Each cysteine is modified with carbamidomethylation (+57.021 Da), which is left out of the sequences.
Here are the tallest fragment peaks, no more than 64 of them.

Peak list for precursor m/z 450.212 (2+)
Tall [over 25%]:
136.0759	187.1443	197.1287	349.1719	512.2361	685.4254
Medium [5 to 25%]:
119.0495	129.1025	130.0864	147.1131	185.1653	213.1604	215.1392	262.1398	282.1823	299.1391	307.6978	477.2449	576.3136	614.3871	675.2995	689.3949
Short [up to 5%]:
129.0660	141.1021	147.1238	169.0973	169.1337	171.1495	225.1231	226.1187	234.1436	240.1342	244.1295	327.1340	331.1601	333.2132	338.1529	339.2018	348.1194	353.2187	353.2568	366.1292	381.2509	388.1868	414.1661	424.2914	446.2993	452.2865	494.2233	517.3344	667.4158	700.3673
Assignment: [Gln->pyro-Glu]-QIYYSDK
Assignment confidence: very strong
Calculated monoisotopic mass: 898.4072 Da | Explained intensity: 64% | Bonds covered: 5 of 6 | Precursor neutral mass: 898.409 Da | Order not shown by the fragments: Q1-I2
Fragment assignments: 129.1025 = y1-H2O | 130.0864 = y1-NH3 | 136.0759 = imm Y | 147.1131 = y1 | 197.1287 = a2 | 225.1231 = b2 | 244.1295 = y2-H2O | 262.1398 = y2 | 299.1391 = internal-YY-CO | 327.1340 = internal-YY | 331.1601 = y3-H2O | 338.1529 = y5²⁺ | 348.1194 = internal-YSD-H2O | 349.1719 = y3 | 366.1292 = internal-YSD | 388.1868 = b3 | 414.1661 = internal-YYS | 494.2233 = y4-H2O | 512.2361 = y4 | 675.2995 = y5

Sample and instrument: The material is from Homo sapiens. Protease: trypsin. Fragmentation = HCD.